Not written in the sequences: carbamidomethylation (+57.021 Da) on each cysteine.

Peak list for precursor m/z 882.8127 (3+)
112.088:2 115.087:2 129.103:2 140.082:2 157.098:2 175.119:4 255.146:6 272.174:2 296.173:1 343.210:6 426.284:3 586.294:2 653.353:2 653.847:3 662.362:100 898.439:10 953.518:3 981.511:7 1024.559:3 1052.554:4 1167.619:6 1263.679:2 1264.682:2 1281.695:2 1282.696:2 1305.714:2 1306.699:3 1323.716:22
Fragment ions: no assignments
ID: unknown
Precursor neutral mass: 2645.416 Da

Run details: The biological source of the sample is Homo sapiens. Proteins were subjected to digestion with trypsin. MS2 spectra: HCD, acquired on Q Exactive.